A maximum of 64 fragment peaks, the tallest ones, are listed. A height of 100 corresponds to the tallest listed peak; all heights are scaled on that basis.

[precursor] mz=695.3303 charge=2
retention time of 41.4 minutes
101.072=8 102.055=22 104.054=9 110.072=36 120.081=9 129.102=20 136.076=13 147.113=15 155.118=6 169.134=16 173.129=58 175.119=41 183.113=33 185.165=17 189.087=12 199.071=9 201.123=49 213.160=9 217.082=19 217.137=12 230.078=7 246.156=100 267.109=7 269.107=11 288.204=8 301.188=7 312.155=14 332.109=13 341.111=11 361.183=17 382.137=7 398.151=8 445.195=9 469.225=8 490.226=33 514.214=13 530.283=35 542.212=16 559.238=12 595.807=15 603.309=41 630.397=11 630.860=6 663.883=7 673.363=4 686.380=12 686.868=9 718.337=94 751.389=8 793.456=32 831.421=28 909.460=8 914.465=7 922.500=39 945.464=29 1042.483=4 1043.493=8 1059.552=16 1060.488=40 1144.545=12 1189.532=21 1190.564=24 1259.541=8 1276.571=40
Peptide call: ISEDNLDIEN[Deamidated]AR
Probability: 50%
Other possibilities: LSEDNLDIEN[Deamidated]AR, 50%
The sequence fits with Ile and with Leu.
Precursor neutral mass: 1388.646 Da
Marked peaks (first sequence):
101.072=8 [?] 102.055=22 [Imm-E] 104.054=9 [?] 110.072=36 [?] 120.081=9 [?] 129.102=20 [?] 136.076=13 [?] 147.113=15 [?] 155.118=6 [?] 169.134=16 [?] 173.129=58 [a2] 175.119=41 [y1] 183.113=33 [b2-H2O] 185.165=17 [?] 189.087=12 [internal SE-CO] 199.071=9 [internal SE-H2O] 201.123=49 [b2] 213.160=9 [?] 217.082=19 [internal SE] 217.137=12 [?] 230.078=7 [internal DN] 246.156=100 [y2] 267.109=7 [?] 269.107=11 [?] 288.204=8 [?] 301.188=7 [?] 312.155=14 [b3-H2O] 332.109=13 [internal SED] 341.111=11 [?] 361.183=17 [y3] 382.137=7 [?] 398.151=8 [?] 445.195=9 [b4] 469.225=8 [?] 490.226=33 [y4] 514.214=13 [?] 530.283=35 [?] 542.212=16 [b5-NH3] 559.238=12 [b5] 595.807=15 [?] 603.309=41 [y5] 630.397=11 [?] 630.860=6 [?] 663.883=7 [?] 673.363=4 [?] 686.380=12 [?] 686.868=9 [?] 718.337=94 [y6] 751.389=8 [?] 793.456=32 [?] 831.421=28 [y7] 909.460=8 [?] 914.465=7 [?] 922.500=39 [?] 945.464=29 [y8] 1042.483=4 [y9-H2O] 1043.493=8 [?] 1059.552=16 [?] 1060.488=40 [y9] 1144.545=12 [?] 1189.532=21 [y10] 1190.564=24 [?] 1259.541=8 [y11-NH3] 1276.571=40 [y11]

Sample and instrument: Organism of origin: Myxococcus xanthus DK 1622. Conditions of this sample: strain: DK1622 derivative. enzyme=trypsin. The experiment used Q Exactive as its mass spectrometer.